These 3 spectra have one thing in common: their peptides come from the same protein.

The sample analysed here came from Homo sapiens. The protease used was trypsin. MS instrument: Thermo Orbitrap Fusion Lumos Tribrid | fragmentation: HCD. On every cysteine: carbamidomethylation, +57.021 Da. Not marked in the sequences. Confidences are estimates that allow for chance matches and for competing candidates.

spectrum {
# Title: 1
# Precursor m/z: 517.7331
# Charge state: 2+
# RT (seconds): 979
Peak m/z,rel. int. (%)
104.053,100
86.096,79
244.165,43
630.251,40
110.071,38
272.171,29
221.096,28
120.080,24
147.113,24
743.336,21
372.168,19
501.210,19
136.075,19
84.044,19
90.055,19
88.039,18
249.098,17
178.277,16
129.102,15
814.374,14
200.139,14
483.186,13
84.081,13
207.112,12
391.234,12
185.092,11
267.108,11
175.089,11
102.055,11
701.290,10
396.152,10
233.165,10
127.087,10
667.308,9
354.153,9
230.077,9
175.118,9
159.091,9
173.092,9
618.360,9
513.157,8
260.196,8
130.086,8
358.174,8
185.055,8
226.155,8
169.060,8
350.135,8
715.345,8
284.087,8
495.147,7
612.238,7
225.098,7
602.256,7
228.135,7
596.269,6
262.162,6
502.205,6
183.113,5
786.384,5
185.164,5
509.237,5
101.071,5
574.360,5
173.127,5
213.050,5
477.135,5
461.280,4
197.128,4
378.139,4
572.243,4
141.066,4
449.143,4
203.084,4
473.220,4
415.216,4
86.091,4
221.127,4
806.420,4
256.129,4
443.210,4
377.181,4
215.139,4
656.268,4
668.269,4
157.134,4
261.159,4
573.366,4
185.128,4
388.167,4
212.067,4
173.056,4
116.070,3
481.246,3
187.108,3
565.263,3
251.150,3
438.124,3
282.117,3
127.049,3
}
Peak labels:
84.044	immonium E-H2O
86.096	immonium L/I
90.055	y1
102.055	immonium E
104.053	immonium M
110.071	immonium H
120.080	immonium F
203.084	y2-H2O
207.112	a2
221.096	y2
354.153	b3-H2O
372.168	b3
378.139	internal-HEE-H2O
396.152	internal-HEE
483.186	internal-SHEE
501.210	b4
509.237	internal-HEEI
602.256	a5
612.238	b5-H2O
630.251	b5
715.345	a6
743.336	b6
786.384	a7
814.374	b7
Peptide call: FSHEEIAMA, probability 0.99

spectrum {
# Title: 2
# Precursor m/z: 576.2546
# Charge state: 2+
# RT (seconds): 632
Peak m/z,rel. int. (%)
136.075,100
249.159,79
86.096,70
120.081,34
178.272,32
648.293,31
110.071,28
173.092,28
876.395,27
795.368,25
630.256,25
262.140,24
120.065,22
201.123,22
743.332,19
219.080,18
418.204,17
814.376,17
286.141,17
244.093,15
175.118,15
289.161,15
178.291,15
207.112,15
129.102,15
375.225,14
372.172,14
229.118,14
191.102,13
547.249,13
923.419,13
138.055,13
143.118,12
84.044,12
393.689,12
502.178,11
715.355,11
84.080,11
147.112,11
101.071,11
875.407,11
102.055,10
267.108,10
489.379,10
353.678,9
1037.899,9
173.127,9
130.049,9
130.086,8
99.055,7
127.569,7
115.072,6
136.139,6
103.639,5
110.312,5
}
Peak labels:
84.044	immonium E-H2O
86.096	immonium L/I
102.055	y1-H2O
110.071	immonium H
120.065	y1
120.081	immonium F
173.092	y2-H2O
191.102	y2
207.112	a2
372.172	b3
630.256	b5
743.332	b6
814.376	b7
Peptide call: FSHEEIAM[Oxidation]AT, probability 0.99

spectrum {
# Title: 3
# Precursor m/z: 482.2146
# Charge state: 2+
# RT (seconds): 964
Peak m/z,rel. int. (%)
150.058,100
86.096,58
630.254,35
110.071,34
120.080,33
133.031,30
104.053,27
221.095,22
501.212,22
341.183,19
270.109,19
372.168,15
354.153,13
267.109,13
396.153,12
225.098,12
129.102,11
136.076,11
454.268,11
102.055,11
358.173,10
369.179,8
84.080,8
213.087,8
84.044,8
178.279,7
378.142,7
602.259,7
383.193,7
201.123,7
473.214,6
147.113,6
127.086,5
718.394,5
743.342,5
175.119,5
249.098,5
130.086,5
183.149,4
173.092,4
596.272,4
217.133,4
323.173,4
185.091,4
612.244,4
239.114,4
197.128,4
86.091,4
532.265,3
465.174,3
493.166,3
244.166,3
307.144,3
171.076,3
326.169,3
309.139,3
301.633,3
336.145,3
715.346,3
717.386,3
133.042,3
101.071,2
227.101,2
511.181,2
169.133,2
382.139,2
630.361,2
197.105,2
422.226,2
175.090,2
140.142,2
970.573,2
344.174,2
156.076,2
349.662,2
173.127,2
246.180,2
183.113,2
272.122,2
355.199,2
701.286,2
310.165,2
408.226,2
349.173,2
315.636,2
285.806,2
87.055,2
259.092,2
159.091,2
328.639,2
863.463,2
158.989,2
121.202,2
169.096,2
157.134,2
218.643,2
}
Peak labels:
84.044	immonium E-H2O
86.096	immonium L/I
102.055	immonium E
104.053	immonium M
110.071	immonium H
120.080	immonium F
150.058	y1
197.105	internal-SH-CO
221.095	y2
225.098	internal-SH
239.114	internal-HE-CO
249.098	internal-HE-H2O
259.092	internal-EE
267.109	internal-HE
344.174	a3
354.153	b3-H2O
372.168	b3
378.142	internal-HEE-H2O
396.153	internal-HEE
473.214	p-H2O 2+
501.212	b4
602.259	a5
612.244	b5-H2O
630.254	b5
715.346	a6
743.342	b6
Peptide call: FSHEEIAM, probability 0.95

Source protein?
Fructose-bisphosphate aldolase A (ALDOA, P04075).

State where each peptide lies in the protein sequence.
FSHEEIAM (244-251), FSHEEIAMA (244-252), FSHEEIAMAT (244-253).

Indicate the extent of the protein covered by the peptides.
3% of the sequence (10 out of 364 residues).